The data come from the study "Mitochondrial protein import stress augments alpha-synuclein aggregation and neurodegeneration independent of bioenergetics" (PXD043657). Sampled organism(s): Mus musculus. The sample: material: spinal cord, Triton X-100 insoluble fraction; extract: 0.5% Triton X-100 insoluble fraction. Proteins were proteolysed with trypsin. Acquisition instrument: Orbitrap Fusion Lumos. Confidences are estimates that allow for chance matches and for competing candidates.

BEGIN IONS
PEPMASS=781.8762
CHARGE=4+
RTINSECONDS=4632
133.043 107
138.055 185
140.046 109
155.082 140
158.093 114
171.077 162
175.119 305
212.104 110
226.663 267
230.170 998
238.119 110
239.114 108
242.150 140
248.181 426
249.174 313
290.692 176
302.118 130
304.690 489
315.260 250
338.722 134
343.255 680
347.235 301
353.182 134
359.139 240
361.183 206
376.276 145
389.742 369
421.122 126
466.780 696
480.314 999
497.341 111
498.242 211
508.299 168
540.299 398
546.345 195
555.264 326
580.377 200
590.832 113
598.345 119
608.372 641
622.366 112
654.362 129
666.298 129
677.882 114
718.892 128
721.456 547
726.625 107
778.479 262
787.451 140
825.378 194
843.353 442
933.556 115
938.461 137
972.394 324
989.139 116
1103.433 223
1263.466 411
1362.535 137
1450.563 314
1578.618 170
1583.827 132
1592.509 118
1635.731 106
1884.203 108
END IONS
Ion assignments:
- 480.31: b2
- 230.17: intact tag
- 466.78: b7 2+
- 343.26: b1
- 608.37: b3
- 721.46: b4
- 304.69: b3 2+
- 843.35: y7
- 1263.47: y10
- 540.30: b8 2+
- 389.74: b5 2+
- 555.26: y5
- 972.39: y8
- 175.12: y1
- 778.48: b5
- 315.26: a1
- 359.14: internal-GPGM[Oxidation]
- 1103.43: y9
- 498.24: y4
- 361.18: y3
- 580.38: a3
- 242.15: internal-QI
- 155.08: internal-GP
- 1362.54: y11
- 302.12: internal-PGM[Oxidation]
- 666.30: y6-NH3
- 421.12: internal-C[Carbamidomethyl]ME
- 158.09: y1-NH3
- 212.10: internal-GPG
- 133.04: imm(C(cam))
ID: [TMT6plex]-IHQIGPGM[Oxidation]VQQIQSVC[Carbamidomethyl]MEC[Carbamidomethyl]QGHGER
Assignment confidence: 0.99
Next best: nothing close
Formula: C125[13C]4H211N40[15N]O41S4
Calculated mass: 3123.4674 Da
Precursor mass error: +2.7 ppm
Matched intensity: 65%
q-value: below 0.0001
Organism: Mus musculus